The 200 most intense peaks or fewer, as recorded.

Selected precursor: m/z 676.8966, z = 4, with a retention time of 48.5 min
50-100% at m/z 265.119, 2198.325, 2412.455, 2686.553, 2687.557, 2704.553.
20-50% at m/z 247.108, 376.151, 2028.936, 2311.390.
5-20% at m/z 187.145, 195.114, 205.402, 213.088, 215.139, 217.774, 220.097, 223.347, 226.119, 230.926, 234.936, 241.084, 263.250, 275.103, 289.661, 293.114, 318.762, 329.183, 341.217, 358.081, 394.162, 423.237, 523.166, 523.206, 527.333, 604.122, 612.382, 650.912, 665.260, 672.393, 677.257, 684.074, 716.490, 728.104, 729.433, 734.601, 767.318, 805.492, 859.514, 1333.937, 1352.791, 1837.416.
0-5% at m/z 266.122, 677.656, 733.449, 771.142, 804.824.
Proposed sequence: EYTINIHKRIHGVGFKKRAPRAL (possible, 60%)
Observed mass: 2703.557 Da
Explained peaks:
int(TI-CO)	187.145
int(TI)	215.139
a_2	265.119
a_2 isotope	266.122
b_2-H2O	275.103
b_2	293.114
int(TIN)	329.183
int(INI)	341.217
b_3-H2O	376.151
b_3	394.162
y_5	527.333
prec-H2O++++	672.393
y_19+++	733.449
y_20+++	771.142
y_21+++	804.824
prec++	1352.791
y_19	2198.325
y_20	2311.390
y_21	2412.455
prec	2704.553

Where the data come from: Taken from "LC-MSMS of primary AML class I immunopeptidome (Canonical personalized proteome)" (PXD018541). Sample origin: Homo sapiens. The study sought tumor-specific antigens for an anti-leukemia vaccine by deep profiling of MHC class I-presented peptides from primary acute myeloid leukemia samples of 19 patients. Immunopeptidomes were searched against personalized canonical proteomes derived from each patient's RNA sequencing. One patient sample was expanded as a xenograft tumor in immunodeficient mice. Sample conditions: material: leukemic blasts; clinical group: acute myeloid leukemia; extract: MHC class I peptides. These peptides were analyzed without prior protease digestion. Instrument = Q Exactive HF.